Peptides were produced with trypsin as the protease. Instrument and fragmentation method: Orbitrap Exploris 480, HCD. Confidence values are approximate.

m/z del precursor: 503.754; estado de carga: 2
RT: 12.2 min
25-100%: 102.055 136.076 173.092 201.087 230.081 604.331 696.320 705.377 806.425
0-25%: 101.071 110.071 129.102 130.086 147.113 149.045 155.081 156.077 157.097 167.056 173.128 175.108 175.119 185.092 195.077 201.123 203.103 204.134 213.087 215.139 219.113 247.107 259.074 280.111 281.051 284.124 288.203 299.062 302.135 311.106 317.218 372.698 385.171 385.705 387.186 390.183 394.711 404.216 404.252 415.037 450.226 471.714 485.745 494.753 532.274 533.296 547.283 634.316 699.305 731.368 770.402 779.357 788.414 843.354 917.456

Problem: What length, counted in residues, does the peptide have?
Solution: The peptide is 10 residues long.

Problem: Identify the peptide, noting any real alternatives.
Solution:
1) AETTAESLGK (prob. 0.99)

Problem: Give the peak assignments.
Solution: 102.055 -> immonium E, 129.102 -> y1-18, 130.086 -> y1-17, 147.113 -> y1, 173.092 -> a2, 173.128 -> internal SL-28, 175.108 -> internal TT-28, 185.092 -> internal TT-18, 201.087 -> b2, 201.123 -> internal SL, 203.103 -> internal TT, 204.134 -> y2, 284.124 -> b3-18, 302.135 -> b3, 317.218 -> y3, 385.171 -> b4-18, 387.186 -> internal ESLG, 394.711 -> y8-18^2, 404.252 -> y4, 494.753 -> p-18^2, 533.296 -> y5, 604.331 -> y6, 705.377 -> y7, 788.414 -> y8-18, 806.425 -> y8, 917.456 -> y9-18

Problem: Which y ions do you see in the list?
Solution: y1, y2, y3, y4, y5, y6, y7 and y8.

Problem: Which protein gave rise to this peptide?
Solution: Probable acetyl-CoA acetyltransferase (C0Q91_08180, A0AB37XKG5, Streptomyces albidoflavus), residues 227 to 236 (not unique: other genes encoding it, 2).

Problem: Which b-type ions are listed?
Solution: b2 and b3.